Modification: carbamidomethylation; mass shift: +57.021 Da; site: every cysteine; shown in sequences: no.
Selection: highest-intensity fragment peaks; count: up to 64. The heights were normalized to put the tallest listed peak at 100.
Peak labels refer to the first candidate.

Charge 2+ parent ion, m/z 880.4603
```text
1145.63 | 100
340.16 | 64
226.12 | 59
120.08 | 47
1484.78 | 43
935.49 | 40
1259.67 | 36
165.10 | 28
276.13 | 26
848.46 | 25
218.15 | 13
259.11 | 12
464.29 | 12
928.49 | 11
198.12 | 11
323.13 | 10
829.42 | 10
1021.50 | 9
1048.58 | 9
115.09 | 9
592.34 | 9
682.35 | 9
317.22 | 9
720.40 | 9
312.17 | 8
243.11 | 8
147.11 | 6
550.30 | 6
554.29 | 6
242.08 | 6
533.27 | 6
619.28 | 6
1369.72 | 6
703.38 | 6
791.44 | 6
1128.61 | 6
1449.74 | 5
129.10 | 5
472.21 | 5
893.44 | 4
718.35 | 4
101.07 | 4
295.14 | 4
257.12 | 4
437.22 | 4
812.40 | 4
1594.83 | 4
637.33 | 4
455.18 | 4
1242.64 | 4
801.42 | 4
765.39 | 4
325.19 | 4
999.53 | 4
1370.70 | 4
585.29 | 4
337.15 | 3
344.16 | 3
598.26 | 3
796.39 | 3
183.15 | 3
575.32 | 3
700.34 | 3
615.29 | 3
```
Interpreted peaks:
| m/z | ion |
|---|---|
| 101.07 | imm(Q) |
| 120.08 | imm(F) |
| 129.10 | y1-H2O |
| 147.11 | y1 |
| 198.12 | int QP-CO |
| 218.15 | y2 |
| 226.12 | int QP |
| 243.11 | int QN |
| 257.12 | int QQ |
| 259.11 | b2-NH3 |
| 276.13 | b2 |
| 317.22 | y3 |
| 325.19 | int NPL |
| 340.16 | int PQN |
| 344.16 | int SGAQ |
| 437.22 | int PQNP |
| 464.29 | y4 |
| 550.30 | int PQNPL |
| 554.29 | int PLSGAQ |
| 575.32 | y5-NH3 |
| 592.34 | y5 |
| 598.26 | b5-NH3 |
| 615.29 | b5 |
| 637.33 | int PQNPLS |
| 703.38 | y6-NH3 |
| 720.40 | y6 |
| 791.44 | y7 |
| 848.46 | y8 |
| 935.49 | y9 |
| 1048.58 | y10 |
| 1128.61 | y11-NH3 |
| 1145.63 | y11 |
| 1242.64 | y12-NH3 |
| 1259.67 | y12 |
| 1369.72 | y13-H2O |
| 1370.70 | y13-NH3 |
| 1484.78 | y14 |
| 1594.83 | y15-H2O |
Top hit: FQPQNPLSGAQQFVAK - almost certain
Elemental formula: C80H122N22O23
Intensity explained: 78%
Backbone bonds with an ion: 13 of 15
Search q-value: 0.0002
Precursor neutral mass: 1758.906 Da
Residues the ladder does not order: F1-Q2, P3-Q4

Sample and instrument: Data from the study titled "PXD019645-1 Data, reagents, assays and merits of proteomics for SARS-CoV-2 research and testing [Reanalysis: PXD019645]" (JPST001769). Proteolysis: trypsin. The mass spectrometer used for acquisition was Orbitrap Fusion Lumos.